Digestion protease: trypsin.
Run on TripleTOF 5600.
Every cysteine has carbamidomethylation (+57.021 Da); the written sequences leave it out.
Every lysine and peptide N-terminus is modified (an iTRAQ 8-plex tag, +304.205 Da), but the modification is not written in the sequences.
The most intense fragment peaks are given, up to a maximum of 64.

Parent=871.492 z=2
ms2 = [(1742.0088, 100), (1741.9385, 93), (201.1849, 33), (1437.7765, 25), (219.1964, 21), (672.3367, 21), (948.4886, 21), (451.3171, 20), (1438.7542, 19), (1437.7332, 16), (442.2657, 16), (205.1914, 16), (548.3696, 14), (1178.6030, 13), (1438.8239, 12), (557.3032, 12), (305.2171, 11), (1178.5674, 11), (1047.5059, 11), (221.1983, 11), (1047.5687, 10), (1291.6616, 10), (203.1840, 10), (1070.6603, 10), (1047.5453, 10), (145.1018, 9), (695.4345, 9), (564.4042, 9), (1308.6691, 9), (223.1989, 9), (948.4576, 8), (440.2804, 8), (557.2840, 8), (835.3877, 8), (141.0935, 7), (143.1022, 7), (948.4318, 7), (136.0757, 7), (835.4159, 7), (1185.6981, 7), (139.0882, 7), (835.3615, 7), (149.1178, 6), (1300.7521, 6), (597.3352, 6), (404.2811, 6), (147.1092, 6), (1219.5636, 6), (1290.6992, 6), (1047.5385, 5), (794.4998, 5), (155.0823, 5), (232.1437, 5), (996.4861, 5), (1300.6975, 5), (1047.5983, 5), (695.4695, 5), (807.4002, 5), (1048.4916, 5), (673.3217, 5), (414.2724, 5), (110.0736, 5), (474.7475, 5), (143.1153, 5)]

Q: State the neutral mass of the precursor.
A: With 1.00728 as the proton mass, (m/z − 1.00728) × 2 = 1740.969 Da.

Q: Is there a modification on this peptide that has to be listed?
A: Modifications to report: none.

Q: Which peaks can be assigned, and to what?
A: 110.0736 = H immonium, 136.0757 = Y immonium, 414.2724 = a1+, 442.2657 = b1+, 451.3171 = y1+, 474.7475 = b5++, 557.3032 = b2+, 564.4042 = y2+, 672.3367 = b3+, 695.4345 = y3+, 794.4998 = y4+, 835.3877 = b4+, 948.4576 = b5+, 1047.5385 = b6+, 1070.6603 = y6+, 1178.5674 = b7+, 1185.6981 = y7+, 1291.6616 = b8+, 1300.6975 = y8+

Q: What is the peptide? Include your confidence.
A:
  HDDYLVMLK, 0.99

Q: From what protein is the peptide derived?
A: RNA transcription, translation and transport factor protein (RTRAF, A0ABI7WF55), residues 146 to 154.